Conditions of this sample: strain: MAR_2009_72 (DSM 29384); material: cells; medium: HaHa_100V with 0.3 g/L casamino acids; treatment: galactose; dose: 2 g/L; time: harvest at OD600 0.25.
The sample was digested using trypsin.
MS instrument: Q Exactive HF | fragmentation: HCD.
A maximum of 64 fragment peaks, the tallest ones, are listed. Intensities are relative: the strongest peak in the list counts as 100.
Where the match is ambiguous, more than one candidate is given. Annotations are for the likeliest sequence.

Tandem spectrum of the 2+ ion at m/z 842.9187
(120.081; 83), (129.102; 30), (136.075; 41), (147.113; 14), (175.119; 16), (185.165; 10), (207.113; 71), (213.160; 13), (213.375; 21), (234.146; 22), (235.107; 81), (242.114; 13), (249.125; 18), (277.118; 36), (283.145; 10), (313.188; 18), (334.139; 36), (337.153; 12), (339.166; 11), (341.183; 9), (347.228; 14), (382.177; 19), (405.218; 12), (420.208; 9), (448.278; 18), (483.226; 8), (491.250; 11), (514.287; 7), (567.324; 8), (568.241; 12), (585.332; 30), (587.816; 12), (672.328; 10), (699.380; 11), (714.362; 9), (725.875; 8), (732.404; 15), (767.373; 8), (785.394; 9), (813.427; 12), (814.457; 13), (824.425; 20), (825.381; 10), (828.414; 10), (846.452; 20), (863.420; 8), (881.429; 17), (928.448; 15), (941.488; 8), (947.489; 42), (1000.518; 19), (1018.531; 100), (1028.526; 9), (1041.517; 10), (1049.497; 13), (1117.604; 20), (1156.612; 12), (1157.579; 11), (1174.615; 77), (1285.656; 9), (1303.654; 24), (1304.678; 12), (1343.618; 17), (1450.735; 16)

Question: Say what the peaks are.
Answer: y1 at 147.113, y2 at 234.146, y3 at 347.228, y4 at 448.278, y5 at 585.332, y6 at 732.404, y7 at 846.452, y8 at 947.489, y9 at 1018.531, y10 at 1117.604, y11 at 1174.615, y11^2 at 587.816, y12 at 1303.654, y13 at 1450.735, y13^2 at 725.875, b2 at 235.107, b3 at 382.177, b5 at 568.241, y1-H2O at 129.102, y5-H2O at 567.324, y9-H2O at 1000.518, y11-H2O at 1156.612, y11-NH3 at 1157.579, y12-H2O at 1285.656, a2 at 207.113, internal FE-CO at 249.125, internal FE at 277.118, internal FEG at 334.139, imm F at 120.081, imm Y at 136.075

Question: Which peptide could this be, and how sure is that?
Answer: AYFEGVATNFHTLSK [secure]

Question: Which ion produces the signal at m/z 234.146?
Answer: Peak at m/z 234.146, assigned y2: the last 2 residues (SK), charge 1+.